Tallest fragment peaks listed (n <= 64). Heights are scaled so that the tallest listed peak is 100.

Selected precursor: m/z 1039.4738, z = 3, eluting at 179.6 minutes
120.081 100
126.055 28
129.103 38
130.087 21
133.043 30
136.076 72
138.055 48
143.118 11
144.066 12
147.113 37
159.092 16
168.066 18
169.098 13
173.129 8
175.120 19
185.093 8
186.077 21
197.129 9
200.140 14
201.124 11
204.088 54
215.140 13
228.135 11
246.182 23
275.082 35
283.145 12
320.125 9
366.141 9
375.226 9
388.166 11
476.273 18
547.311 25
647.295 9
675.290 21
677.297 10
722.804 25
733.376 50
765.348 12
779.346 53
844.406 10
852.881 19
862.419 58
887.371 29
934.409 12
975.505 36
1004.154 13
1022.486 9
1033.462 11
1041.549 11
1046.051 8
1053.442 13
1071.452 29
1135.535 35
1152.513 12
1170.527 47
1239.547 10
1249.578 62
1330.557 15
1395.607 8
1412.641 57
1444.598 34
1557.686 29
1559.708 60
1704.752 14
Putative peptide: N[+0.9840]GFFAHPDPSVC[+57.0215]NIFYNC[+57.0215]IEGEATEVK - very likely, 95%
Modifications: deamidation on N1, carbamidomethylation on C12 and carbamidomethylation on C18; Precursor mass error: +9.7 ppm; Matched intensity: 76%; Cleavages seen: 19 of 26; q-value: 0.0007; Protein match: Chitin-binding type-2 domain-containing protein (101739926, A0A8R2AIH9); Protein positions: 92-118; Neutral mass: 3115.400 Da; Residues whose order the peaks leave open: N1-F3, F4-H6, P7-D8, P9-S10, G21-E22
Matched peaks: 120.08 = imm(F), 129.10 = y1-18, 130.09 = y1-17, 133.04 = imm(C(cam)), 136.08 = imm(Y), 147.11 = y1, 185.09 = int PS, 200.14 = int NI-28, 228.14 = int NI, 246.18 = y2, 275.08 = int C[+57.0215]N, 320.13 = b3, 375.23 = y3, 388.17 = int C[+57.0215]NI, 476.27 = y4, 547.31 = y5, 647.30 = a6, 675.29 = b6, 722.80 = b13^2+, 733.38 = y7, 779.35 = b14^2+, 844.41 = y8-18, 852.88 = b15^2+, 862.42 = y8, 887.37 = b8, 934.41 = b16^2+, 975.51 = y9, 1033.46 = precursor-18^3+, 1053.44 = b10-18, 1071.45 = b10, 1135.54 = y10, 1152.51 = b11-18, 1170.53 = b11, 1249.58 = y11, 1330.56 = b12, 1395.61 = y12-17, 1412.64 = y12, 1444.60 = b13, 1557.69 = b14, 1559.71 = y13, 1704.75 = b15

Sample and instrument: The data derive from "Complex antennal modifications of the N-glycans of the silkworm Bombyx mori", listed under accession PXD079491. The origin of the sample is Bombyx mori. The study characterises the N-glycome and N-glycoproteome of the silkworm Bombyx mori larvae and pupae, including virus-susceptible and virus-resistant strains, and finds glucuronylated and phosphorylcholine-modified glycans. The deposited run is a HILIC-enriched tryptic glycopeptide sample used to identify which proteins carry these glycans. Sample details: extract: HILIC glycopeptide enrichment, trypsin in-solution digest. The protease used was trypsin. Mass spectrometer Q Exactive HF, fragmentation HCD.